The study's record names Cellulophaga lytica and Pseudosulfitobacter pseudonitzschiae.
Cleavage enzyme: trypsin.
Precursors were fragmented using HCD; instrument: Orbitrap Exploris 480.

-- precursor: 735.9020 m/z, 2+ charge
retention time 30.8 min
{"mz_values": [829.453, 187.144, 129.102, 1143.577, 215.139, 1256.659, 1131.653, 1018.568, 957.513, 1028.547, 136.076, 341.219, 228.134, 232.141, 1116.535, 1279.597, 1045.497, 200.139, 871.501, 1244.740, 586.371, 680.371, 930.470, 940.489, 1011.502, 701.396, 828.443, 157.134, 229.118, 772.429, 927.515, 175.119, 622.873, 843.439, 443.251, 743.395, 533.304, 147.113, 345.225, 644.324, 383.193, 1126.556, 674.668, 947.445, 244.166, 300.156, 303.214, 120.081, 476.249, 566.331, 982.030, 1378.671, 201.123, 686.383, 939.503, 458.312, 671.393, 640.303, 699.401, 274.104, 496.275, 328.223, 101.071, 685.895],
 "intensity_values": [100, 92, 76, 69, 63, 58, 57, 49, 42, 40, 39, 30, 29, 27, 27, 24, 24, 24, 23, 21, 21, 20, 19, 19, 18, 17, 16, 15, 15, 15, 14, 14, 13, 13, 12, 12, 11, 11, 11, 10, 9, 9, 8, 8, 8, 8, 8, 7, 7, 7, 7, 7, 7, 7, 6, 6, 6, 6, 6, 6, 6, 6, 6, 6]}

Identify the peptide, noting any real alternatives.
TILDAQGADQLIGR
Estimated confidence: high

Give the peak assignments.
101.071 immonium Q, 175.119 y1, 187.144 a2, 201.123 internal-LD-CO, 215.139 b2, 229.118 internal-LD, 232.141 y2, 300.156 internal-LDA, 328.223 b3, 345.225 y3, 443.251 b4, 458.312 y4, 496.275 b5-H2O, 586.371 y5, 701.396 y6, 772.429 y7, 829.453 y8, 939.503 y9-H2O, 940.489 y9-NH3, 957.513 y9, 1028.547 y10, 1143.577 y11, 1256.659 y12
Likely also present: AIKSGELEVYADSYFTEKR, charge 3, m/z 736.04; its peaks: 303.214 y2, 533.304 y4, 680.371 y5, 699.401 b7, 828.443 b8, 843.439 y6, 927.515 b9, 930.470 y7, 1045.497 y8, 1116.535 y9, 1279.597 y10, 1378.671 y11